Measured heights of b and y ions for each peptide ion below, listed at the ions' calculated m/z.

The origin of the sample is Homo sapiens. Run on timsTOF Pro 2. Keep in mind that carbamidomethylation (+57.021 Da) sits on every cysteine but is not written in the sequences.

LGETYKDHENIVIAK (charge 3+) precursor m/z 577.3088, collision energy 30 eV
MZ:331.2340 i:13 label:y3
MZ:401.2031 i:27 label:b4
MZ:430.3024 i:52 label:y4
MZ:462.2691 i:63 label:y8²⁺
MZ:537.2485 i:47 label:b9²⁺
MZ:543.3865 i:87 label:y5
MZ:583.8300 i:100 label:y10²⁺
MZ:594.2700 i:35 label:b10²⁺
MZ:650.8120 i:52 label:b11²⁺
MZ:657.4294 i:29 label:y6
MZ:665.3617 i:25 label:y11²⁺
MZ:700.3463 i:57 label:b12²⁺
MZ:715.8856 i:69 label:y12²⁺
MZ:780.4069 i:25 label:y13²⁺
MZ:786.4720 i:57 label:y7
MZ:808.9175 i:65 label:y14²⁺
MZ:944.4472 i:13 label:b8
MZ:1166.6528 i:53 label:y10
MZ:1187.5327 i:13 label:b10

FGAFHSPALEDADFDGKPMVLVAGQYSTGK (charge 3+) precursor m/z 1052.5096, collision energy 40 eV
MZ:392.2140 i:57 label:y4
MZ:408.1954 i:73 label:b8²⁺
MZ:555.2773 i:41 label:y5
MZ:560.2616 i:57 label:b5
MZ:586.7722 i:100 label:b11²⁺
MZ:647.2936 i:100 label:b6
MZ:740.3574 i:41 label:y7
MZ:744.3464 i:33 label:b7
MZ:768.4161 i:71 label:y15²⁺
MZ:810.8519 i:59 label:b15²⁺
MZ:811.3945 i:43 label:y8
MZ:815.3835 i:77 label:b8
MZ:899.4638 i:51 label:y17²⁺
MZ:903.4101 i:28 label:b17²⁺
MZ:951.9365 i:66 label:b18²⁺
MZ:992.4958 i:53 label:y19²⁺
MZ:1023.5469 i:13 label:y10
MZ:1066.9910 i:41 label:b20²⁺
MZ:1114.5306 i:58 label:y21²⁺
MZ:1122.6154 i:27 label:y11
MZ:1172.5371 i:56 label:b11
MZ:1208.5857 i:15 label:b23²⁺
MZ:1255.1176 i:13 label:y24²⁺
MZ:1298.6337 i:59 label:y25²⁺
MZ:1350.7086 i:51 label:y13
MZ:1358.6012 i:65 label:b13
MZ:1367.1631 i:14 label:y26²⁺
MZ:1382.6575 i:14 label:b26²⁺
MZ:1535.8251 i:58 label:y15

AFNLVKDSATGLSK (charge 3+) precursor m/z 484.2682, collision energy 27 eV
MZ:219.1128 i:84 label:b2
MZ:234.1448 i:43 label:y2
MZ:333.1557 i:55 label:b3
MZ:347.2289 i:56 label:y3
MZ:404.2504 i:93 label:y4
MZ:453.7482 i:67 label:y9²⁺
MZ:503.2824 i:100 label:y10²⁺
MZ:505.2980 i:28 label:y5
MZ:576.3351 i:28 label:y6
MZ:616.8459 i:81 label:y12²⁺
MZ:663.3672 i:31 label:y7
MZ:690.3801 i:15 label:y13²⁺
MZ:778.3941 i:63 label:y8
MZ:906.4891 i:29 label:y9
MZ:1005.5575 i:32 label:y10

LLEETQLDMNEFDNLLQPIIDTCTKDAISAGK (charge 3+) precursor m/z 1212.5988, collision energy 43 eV
MZ:362.2034 i:37 label:y4
MZ:485.2606 i:17 label:b4
MZ:633.8033 i:79 label:y12²⁺
MZ:714.3668 i:49 label:b6
MZ:746.8875 i:86 label:y14²⁺
MZ:795.4138 i:79 label:y15²⁺
MZ:827.4509 i:16 label:b7
MZ:890.4942 i:65 label:y9
MZ:1073.5183 i:100 label:b9
MZ:1282.1390 i:75 label:y23²⁺
MZ:1347.6593 i:38 label:y24²⁺
MZ:1405.1727 i:16 label:y25²⁺
MZ:1589.8203 i:35 label:y15